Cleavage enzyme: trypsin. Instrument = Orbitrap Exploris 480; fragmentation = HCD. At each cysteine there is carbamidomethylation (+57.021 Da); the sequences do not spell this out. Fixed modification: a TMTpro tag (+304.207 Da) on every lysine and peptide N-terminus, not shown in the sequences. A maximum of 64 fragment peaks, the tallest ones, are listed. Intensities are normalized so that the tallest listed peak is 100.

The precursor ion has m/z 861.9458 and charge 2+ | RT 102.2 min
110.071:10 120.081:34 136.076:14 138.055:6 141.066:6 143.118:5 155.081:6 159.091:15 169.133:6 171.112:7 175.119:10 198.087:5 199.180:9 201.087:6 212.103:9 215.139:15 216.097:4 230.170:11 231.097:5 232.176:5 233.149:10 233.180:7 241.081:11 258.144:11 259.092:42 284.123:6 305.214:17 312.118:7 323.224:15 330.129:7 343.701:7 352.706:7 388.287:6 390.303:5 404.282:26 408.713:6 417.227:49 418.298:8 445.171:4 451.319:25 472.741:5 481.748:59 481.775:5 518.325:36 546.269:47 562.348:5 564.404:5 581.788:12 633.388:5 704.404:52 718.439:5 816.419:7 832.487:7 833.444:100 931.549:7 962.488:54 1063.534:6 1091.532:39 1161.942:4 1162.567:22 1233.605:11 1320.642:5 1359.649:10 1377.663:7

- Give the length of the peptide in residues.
  Residues: 13.

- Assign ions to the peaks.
  233.149 -> y2 +LT, 404.282 -> b1 +V, 518.325 -> b2 +N, 704.404 -> b3 +W, 833.444 -> b4 +E, 962.488 -> b5 +E, 1091.532 -> b6 +E, 1162.567 -> b7 +A, 1233.605 -> b8 +A, 1320.642 -> b9 +S, 1377.663 -> b10 +G, 215.139 -> y2-H2O, 816.419 -> b4-NH3, 1359.649 -> b10-H2O, 1063.534 -> a6, 143.118 -> internal GL-CO, 171.112 -> internal GL, 198.087 -> internal ASG-H2O, 201.087 -> internal EA, 216.097 -> internal ASG, 231.097 -> internal EE-CO, 241.081 -> internal EE-H2O, 258.144 -> internal SGL, 259.092 -> internal EE, 312.118 -> internal EEA-H2O, 330.129 -> internal EEA, 445.171 -> internal WEE, 159.091 -> imm(W), 305.214 -> tag ion

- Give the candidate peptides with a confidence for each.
  VNWEEEAASGLLT - almost certain, 99%